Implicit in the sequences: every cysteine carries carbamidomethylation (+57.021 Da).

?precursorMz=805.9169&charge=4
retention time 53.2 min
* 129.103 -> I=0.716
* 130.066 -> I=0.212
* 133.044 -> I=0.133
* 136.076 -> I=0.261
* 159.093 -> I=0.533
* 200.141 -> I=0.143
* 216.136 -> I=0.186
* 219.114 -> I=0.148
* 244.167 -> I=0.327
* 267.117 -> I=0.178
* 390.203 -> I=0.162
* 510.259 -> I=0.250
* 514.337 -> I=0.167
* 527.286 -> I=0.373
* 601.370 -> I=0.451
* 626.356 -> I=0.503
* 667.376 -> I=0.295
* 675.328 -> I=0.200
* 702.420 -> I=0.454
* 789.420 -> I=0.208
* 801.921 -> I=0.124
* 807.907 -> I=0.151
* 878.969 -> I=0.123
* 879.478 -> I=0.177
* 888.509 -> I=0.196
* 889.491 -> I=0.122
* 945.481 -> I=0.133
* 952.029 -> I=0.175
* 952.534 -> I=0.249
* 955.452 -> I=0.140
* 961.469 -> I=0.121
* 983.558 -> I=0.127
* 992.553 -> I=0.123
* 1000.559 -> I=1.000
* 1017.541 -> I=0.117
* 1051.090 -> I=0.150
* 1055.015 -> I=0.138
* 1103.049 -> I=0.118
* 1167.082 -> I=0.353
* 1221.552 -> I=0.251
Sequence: SKSSPTSPTSCTPPPRPPVLEEWTSAAKPK [fairly confident, 90%]
Mods: only the fixed ones; Chemical formula: C141H226N38O46S; Calculated mass: 3219.6234 Da; Error: +4.7 ppm; Share of listed intensity explained: 63%; Bonds covered: 12 of 29; Source protein: RAS guanyl-releasing protein 2 (RASGRP2, Q7LDG7); Taxon: Homo sapiens; Neutral mass: 3219.638 Da
Assignments: y18++ (1000.559), y1-H2O (129.103), imm W (159.093), y7 (702.420), y6 (601.370), b22++ (1167.082), y2 (244.167), y18+++ (667.376), b12 (1221.552), y17++ M+1 (952.534), b7 (675.328), y8 (888.509), b2 (216.136), y17++ (952.029), y5 (514.337), b4 (390.203), y19++ (1051.090), internal-AK (200.141), imm C(cam) (133.044), y9 (1017.541)

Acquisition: The sample was sourced from Homo sapiens. Sample conditions: extract: whole proteome; method: triplex SILAC (light/medium/heavy), basic reversed-phase fractionation, Q Exactive; silac mix: light DMSO, medium lenalidomide 1 uM, heavy lenalidomide 10 uM; fraction: 15. Digest: trypsin. Fragmentation used: HCD.